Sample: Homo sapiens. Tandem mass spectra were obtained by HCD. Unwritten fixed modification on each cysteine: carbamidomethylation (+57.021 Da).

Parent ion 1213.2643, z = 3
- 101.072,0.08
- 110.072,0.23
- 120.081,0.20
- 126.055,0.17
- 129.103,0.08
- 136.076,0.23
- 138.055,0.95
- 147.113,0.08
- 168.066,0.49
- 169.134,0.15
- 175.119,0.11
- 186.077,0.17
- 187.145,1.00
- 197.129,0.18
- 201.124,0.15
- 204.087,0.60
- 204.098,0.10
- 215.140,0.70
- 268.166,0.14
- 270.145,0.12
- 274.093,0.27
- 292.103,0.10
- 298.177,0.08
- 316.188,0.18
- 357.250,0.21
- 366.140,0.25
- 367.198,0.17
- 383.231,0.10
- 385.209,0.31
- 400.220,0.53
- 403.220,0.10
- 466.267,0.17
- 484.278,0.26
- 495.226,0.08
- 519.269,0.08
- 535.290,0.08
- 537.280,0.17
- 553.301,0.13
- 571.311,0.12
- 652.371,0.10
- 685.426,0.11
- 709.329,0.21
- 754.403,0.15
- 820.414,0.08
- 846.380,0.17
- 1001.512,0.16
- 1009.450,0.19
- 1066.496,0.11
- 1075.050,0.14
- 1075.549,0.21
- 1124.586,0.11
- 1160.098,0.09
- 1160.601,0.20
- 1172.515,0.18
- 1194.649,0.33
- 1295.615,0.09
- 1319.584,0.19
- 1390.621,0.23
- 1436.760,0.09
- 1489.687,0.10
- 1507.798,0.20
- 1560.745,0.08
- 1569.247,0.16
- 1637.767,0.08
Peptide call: TLTSVSVFVDHHLAPSFYFVAFYYHGDHPVAN, secure
Calculated mass: 3636.7466 Da
Precursor mass error: +6.7 ppm
Cleavages seen: 16 of 31
Annotation:
- 101.072,0.08 <?>
- 110.072,0.23 <H immonium>
- 120.081,0.20 <F immonium>
- 126.055,0.17 <?>
- 129.103,0.08 <?>
- 136.076,0.23 <Y immonium>
- 138.055,0.95 <?>
- 147.113,0.08 <?>
- 168.066,0.49 <?>
- 169.134,0.15 <?>
- 175.119,0.11 <?>
- 186.077,0.17 <?>
- 187.145,1.00 <a2>
- 197.129,0.18 <b2-H2O>
- 201.124,0.15 <?>
- 204.087,0.60 <?>
- 204.098,0.10 <y2>
- 215.140,0.70 <b2>
- 268.166,0.14 <int PVA>
- 270.145,0.12 <?>
- 274.093,0.27 <?>
- 292.103,0.10 <?>
- 298.177,0.08 <b3-H2O>
- 316.188,0.18 <b3>
- 357.250,0.21 <?>
- 366.140,0.25 <?>
- 367.198,0.17 <?>
- 383.231,0.10 <?>
- 385.209,0.31 <b4-H2O>
- 400.220,0.53 <y4>
- 403.220,0.10 <b4>
- 466.267,0.17 <?>
- 484.278,0.26 <b5-H2O>
- 495.226,0.08 <int PSFY>
- 519.269,0.08 <?>
- 535.290,0.08 <?>
- 537.280,0.17 <y5>
- 553.301,0.13 <?>
- 571.311,0.12 <b6-H2O>
- 652.371,0.10 <?>
- 685.426,0.11 <?>
- 709.329,0.21 <y7>
- 754.403,0.15 <b14++>
- 820.414,0.08 <?>
- 846.380,0.17 <y8>
- 1001.512,0.16 <b18++>
- 1009.450,0.19 <y9>
- 1066.496,0.11 <?>
- 1075.050,0.14 <b19++>
- 1075.549,0.21 <b19++ isotope>
- 1124.586,0.11 <b20++>
- 1160.098,0.09 <b21++>
- 1160.601,0.20 <b21++ isotope>
- 1172.515,0.18 <y10>
- 1194.649,0.33 <?>
- 1295.615,0.09 <?>
- 1319.584,0.19 <y11>
- 1390.621,0.23 <y12>
- 1436.760,0.09 <b13>
- 1489.687,0.10 <y13>
- 1507.798,0.20 <b14>
- 1560.745,0.08 <?>
- 1569.247,0.16 <?>
- 1637.767,0.08 <?>